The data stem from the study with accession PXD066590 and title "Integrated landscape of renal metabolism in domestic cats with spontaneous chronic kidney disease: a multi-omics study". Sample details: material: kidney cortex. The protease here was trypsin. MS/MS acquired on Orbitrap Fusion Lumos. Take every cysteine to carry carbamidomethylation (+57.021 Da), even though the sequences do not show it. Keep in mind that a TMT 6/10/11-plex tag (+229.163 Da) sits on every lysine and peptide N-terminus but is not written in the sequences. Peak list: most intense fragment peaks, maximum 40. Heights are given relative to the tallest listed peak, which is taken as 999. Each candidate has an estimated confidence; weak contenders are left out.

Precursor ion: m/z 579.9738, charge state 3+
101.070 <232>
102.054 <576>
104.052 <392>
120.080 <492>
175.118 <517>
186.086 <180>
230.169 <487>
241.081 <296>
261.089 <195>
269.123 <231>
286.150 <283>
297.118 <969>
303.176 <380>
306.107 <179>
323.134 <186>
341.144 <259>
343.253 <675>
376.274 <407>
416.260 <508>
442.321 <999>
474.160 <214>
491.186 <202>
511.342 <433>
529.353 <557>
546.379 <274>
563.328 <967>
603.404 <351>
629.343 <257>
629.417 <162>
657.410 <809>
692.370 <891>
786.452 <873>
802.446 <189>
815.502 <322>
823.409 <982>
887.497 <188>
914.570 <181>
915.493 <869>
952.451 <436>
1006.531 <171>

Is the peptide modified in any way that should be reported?
No modifications to list.

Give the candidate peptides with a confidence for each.
LVSQEEMEFIQR - very high, 99%

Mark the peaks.
175.12 = y1, 303.18 = y2, 416.26 = y3, 563.33 = y4, 692.37 = y5, 823.41 = y6, 952.45 = y7, 343.25 = b1, 442.32 = b2, 529.35 = b3, 657.41 = b4, 786.45 = b5, 915.49 = b6, 286.15 = y2-NH3, 511.34 = b3-H2O, 629.42 = a4, 887.50 = a6, 261.09 = int EM, 101.07 = immonium Q, 102.05 = immonium E, 104.05 = immonium M, 120.08 = immonium F, 230.17 = tag ion

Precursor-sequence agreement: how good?
The m/z should be 579.9729 in theory, so the error is +1.5 ppm.